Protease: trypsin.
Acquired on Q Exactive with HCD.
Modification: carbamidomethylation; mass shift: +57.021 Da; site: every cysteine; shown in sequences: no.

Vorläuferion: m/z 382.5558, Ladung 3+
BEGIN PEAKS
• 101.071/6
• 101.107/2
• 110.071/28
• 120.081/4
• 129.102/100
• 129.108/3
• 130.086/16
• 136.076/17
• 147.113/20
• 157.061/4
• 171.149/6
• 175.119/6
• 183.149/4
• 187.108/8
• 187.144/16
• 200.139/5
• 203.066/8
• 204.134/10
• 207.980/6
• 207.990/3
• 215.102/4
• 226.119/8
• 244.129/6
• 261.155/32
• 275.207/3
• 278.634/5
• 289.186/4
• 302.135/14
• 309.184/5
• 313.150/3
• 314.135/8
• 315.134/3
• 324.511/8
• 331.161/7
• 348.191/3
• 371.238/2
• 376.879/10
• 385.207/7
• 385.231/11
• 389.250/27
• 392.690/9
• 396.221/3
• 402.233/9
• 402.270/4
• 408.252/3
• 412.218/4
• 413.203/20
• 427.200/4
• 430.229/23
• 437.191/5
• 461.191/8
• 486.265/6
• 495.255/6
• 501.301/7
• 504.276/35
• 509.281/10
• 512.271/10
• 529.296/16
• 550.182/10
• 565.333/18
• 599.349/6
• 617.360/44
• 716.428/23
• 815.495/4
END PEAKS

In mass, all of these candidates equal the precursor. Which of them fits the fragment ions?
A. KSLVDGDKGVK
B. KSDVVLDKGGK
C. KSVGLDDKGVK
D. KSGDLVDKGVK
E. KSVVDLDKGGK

B, namely KSDVVLDKGGK.

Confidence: confident
Fragment matches: 101.107 [a1+], 129.102 [y1-H2O+], 130.086 [y1-NH3+], 147.113 [y1+], 187.108 [y2-NH3+], 203.066 [int(SD)], 204.134 [y2+], 215.102 [int(DV)], 244.129 [y3-NH3+], 261.155 [y3+], 302.135 [int(SDV)], 309.184 [y6++], 313.150 [b3-H2O+], 314.135 [b3-NH3+], 331.161 [b3+], 371.238 [y4-H2O+], 376.879 [prec-NH3+++], 389.250 [y4+], 402.233 [a4+], 408.252 [y8++], 412.218 [b4-H2O+], 413.203 [b4-NH3+], 430.229 [b4+], 486.265 [y5-H2O+], 501.301 [a5+], 504.276 [y5+], 509.281 [y10++], 512.271 [b5-NH3+], 529.296 [b5+], 599.349 [y6-H2O+], 617.360 [y6+], 716.428 [y7+], 815.495 [y8+]